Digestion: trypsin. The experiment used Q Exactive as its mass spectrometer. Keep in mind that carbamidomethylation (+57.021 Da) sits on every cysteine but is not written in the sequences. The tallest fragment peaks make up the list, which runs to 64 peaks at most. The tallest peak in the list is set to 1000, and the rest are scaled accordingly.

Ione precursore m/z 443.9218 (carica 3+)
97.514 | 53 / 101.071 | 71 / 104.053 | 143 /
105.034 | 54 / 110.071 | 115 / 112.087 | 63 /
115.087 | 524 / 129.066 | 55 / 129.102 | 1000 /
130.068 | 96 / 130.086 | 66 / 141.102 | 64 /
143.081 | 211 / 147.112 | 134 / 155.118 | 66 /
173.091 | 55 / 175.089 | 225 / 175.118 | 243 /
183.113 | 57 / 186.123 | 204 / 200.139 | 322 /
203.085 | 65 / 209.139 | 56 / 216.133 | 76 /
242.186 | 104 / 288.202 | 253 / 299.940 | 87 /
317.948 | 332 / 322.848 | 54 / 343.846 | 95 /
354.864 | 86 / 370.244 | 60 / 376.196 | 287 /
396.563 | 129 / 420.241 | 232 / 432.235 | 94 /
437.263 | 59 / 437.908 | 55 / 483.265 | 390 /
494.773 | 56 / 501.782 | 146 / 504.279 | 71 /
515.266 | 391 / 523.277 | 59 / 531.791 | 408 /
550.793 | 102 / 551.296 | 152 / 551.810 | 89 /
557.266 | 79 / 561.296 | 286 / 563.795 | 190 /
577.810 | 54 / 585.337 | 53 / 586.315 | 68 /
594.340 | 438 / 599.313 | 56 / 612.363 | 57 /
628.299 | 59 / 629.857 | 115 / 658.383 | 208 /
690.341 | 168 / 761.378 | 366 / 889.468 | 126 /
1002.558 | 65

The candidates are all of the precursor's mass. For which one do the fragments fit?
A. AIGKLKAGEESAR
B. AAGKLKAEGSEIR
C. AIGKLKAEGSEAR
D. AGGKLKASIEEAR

B (AAGKLKAEGSEIR).

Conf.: 0.99
What each peak is:
115.087 a2
594.340 y11(2+)
761.378 y7
561.296 y5
288.202 y2
175.118 y1
420.241 y12(3+)
143.081 b2
690.341 y6
501.782 y9(2+)
396.563 y11(3+)
889.468 y8
629.857 y12(2+)
504.279 y4
1002.558 y9
112.087 immonium R-NH3
370.244 AGKL internal
585.337 y11-H2O(2+)